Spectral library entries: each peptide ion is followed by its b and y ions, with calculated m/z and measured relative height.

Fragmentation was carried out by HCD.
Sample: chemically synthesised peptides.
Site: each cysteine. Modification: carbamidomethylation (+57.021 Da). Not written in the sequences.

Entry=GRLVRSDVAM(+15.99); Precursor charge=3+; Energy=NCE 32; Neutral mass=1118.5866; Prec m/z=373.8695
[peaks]
(166.053,10)[y1+] (214.130,1)[b2+] (237.090,1)[y2+] (291.695,1)[b5++] (327.214,1)[b3+] (335.211,1)[b6++] (392.725,100)[b7++] (426.282,2)[b4+]
(442.259,14)[b8++] (477.778,8)[b9++] (531.790,1)[y9++] (784.442,1)[b7+] (883.511,1)[b8+]

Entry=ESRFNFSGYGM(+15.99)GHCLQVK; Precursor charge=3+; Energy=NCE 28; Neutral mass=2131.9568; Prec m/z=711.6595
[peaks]
(147.113,100)[y1+] (217.082,12)[b2+] (244.166,31)[y4++] (246.181,45)[y2+] (392.710,19)[y6++] (421.221,15)[y7++] (494.739,13)[y8++] (523.250,35)[y9++]
(633.292,31)[y11++] (634.294,32)[b5+] (647.354,39)[y5+] (743.812,20)[b13++] (781.363,17)[b6+] (784.413,23)[y6+] (823.827,29)[b14++] (841.435,38)[y7+]
(868.395,26)[b7+] (880.369,24)[b15++] (925.416,67)[b8+] (944.399,61)[b16++] (988.470,18)[y8+] (993.933,23)[b17++] (1045.492,24)[y9+] (1088.480,24)[b9+]
(1145.501,29)[b10+]

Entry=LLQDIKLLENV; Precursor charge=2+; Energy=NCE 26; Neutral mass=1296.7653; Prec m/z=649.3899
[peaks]
(118.086,11)[y1+] (227.175,67)[b2+] (232.129,57)[y2+] (355.234,25)[b3+] (361.172,14)[y3+] (470.261,36)[b4+] (474.256,4)[y4+] (533.829,4)[b9++]
(536.306,39)[y9++] (583.345,22)[b5+] (587.340,5)[y5+] (590.850,12)[b10++] (592.848,15)[y10++] (711.440,16)[b6+] (715.435,40)[y6+] (824.524,20)[b7+]
(828.519,29)[y7+] (937.608,38)[b8+] (943.546,75)[y8+] (1066.651,56)[b9+] (1071.604,100)[y9+] (1180.694,11)[b10+] (1184.688,10)[y10+]